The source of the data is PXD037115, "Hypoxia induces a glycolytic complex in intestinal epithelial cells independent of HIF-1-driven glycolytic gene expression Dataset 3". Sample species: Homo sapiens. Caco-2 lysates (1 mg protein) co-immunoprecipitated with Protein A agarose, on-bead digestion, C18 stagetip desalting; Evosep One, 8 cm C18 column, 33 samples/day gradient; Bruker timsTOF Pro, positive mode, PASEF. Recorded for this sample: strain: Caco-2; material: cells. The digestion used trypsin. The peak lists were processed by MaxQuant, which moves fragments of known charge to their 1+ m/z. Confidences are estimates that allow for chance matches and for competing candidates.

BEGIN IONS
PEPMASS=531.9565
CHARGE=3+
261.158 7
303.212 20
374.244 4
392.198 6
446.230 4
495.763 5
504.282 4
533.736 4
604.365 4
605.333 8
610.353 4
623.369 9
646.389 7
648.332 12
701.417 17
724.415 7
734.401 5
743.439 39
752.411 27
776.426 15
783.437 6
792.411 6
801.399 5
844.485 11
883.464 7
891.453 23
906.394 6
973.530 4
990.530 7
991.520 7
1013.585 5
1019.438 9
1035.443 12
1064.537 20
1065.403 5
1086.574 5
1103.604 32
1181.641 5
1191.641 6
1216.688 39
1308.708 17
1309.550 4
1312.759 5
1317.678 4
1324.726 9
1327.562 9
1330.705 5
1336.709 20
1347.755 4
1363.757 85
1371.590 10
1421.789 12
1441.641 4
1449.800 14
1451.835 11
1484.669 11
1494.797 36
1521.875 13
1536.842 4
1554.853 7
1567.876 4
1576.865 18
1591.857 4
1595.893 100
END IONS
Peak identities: y2 +KR (303.212), y5 +ETD (648.332), y6 +K (776.426), y7 +D (891.453), y7^2 (446.230), y8 +V (990.530), y8^2 (495.763), y9 +L (1103.604), y10 +L (1216.688), y11 +F (1363.757), y12 +M (1494.797), y9-17 (1086.574), FLL internal (374.244), MFL internal (392.198)
Peptide: VMFLLVDKETDKR, almost certain
Modified residues: none | Molecular formula: C71H120N18O21S | Monoisotopic mass: 1592.8596 Da | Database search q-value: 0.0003 | Residues the ladder does not order: E9-D11, K12-R13